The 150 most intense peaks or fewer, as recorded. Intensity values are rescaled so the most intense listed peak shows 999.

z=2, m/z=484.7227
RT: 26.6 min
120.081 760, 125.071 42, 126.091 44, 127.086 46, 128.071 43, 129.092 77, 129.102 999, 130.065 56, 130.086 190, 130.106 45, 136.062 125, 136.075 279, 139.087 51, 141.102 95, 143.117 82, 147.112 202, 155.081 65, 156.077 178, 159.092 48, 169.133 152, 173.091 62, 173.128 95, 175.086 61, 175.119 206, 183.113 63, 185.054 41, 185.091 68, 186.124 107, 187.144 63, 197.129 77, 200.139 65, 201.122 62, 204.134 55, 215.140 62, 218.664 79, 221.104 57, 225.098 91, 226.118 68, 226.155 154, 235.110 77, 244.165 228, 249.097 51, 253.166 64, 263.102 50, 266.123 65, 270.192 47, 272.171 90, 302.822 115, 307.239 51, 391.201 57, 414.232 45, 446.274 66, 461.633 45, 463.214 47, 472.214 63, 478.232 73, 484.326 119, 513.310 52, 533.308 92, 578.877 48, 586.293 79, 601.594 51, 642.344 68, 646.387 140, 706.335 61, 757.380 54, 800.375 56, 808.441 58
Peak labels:
y1	147.112
y2	244.165
y3	391.201
y4	478.232
b2	263.102
y1-H2O	129.102
y1-NH3	130.086
y2-H2O	226.155
y4-CH4SO	414.232
y6-CH4SO	642.344
a2	235.110
imm. F	120.081
y1-H2O isotope	130.106
Match: FDEVSM[Oxidation]PK (confidence 90%)
Modifications: oxidation on M6; Matched intensity: 41%; Bonds covered: 5 of 7; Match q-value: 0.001; Residues whose order the peaks leave open: F1-D2, E3-V4

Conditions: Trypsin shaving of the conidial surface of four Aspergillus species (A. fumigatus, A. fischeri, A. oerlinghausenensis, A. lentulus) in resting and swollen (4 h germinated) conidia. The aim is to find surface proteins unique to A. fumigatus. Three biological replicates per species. Conditions of this sample: material: conidial surface peptides (trypsin shaving); medium: potato dextrose agar. The proteins had been digested by trypsin. Mass spectrometer used: Q Exactive HF.